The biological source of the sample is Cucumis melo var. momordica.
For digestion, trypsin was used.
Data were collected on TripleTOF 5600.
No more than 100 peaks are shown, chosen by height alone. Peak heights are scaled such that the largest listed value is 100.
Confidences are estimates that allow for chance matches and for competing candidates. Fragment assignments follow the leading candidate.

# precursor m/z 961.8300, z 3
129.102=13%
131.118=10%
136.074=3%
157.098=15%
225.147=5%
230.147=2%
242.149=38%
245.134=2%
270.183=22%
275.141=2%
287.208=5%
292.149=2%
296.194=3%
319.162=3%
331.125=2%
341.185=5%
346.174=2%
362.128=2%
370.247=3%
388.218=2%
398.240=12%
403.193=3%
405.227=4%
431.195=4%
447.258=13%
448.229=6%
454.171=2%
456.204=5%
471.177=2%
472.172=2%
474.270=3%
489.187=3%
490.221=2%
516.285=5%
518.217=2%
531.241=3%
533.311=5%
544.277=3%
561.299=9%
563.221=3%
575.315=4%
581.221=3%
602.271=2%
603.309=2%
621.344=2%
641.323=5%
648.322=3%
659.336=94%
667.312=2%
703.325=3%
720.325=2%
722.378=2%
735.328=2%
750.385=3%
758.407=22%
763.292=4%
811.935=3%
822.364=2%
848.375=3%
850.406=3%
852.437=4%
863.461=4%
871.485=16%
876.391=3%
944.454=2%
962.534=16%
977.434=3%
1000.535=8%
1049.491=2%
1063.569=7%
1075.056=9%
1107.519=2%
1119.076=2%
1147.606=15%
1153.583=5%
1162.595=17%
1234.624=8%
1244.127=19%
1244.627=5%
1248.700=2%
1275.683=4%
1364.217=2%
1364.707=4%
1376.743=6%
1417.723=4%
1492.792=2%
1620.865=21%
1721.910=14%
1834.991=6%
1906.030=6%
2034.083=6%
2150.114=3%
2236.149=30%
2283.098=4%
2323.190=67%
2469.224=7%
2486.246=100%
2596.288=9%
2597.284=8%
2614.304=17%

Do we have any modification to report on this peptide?
Modifications to report: none.

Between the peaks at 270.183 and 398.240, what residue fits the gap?
The two peaks differ by 128.057; this matches glutamine (Q), residue mass 128.059.

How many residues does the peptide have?
Residue count: 26.

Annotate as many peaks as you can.
319.16 y3 +DGK; 447.26 y4 +K; 659.34 y6 +PD; 758.41 y7 +V; 871.49 y8 +I; 1000.54 y9 +E; 1147.61 y10 +F; 1275.68 y11 +K; 1376.74 y12 +T; 1620.87 y14 +PF; 1721.91 y15 +T; 1834.99 y16 +L; 1906.03 y17 +A; 2034.08 y18 +Q; 1075.06 y19(2+) +D; 2236.15 y20 +S; 2323.19 y21 +S; 2486.25 y22 +Y; 2614.30 y23 +Q; 1364.22 y24(2+) +L; 157.10 b2 +GV; 270.18 b3 +L; 398.24 b4 +Q; 561.30 b5 +Y; 850.41 b8 +SSD; 1049.49 b10 +QA; 1162.60 b11 +L; 641.32 y6-18; 1153.58 y21-17(2+); 2469.22 y22-17; 1234.62 y22-18(2+); 2596.29 y23-18; 544.28 b5-17; 129.10 a2; 370.25 a4; 533.31 a5; 242.15 internal-LQ; 331.13 internal-SDQ; 341.19 internal-PDK; 346.17 internal-TPF; 474.27 internal-PFTK; 621.34 internal-PFTKF; 750.39 internal-PFTKFE; 136.07 immonium Y; 2597.28 y23-18+i

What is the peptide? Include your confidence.
GVLQYSSDQALTPFTKFEIVPDKDGK (0.99)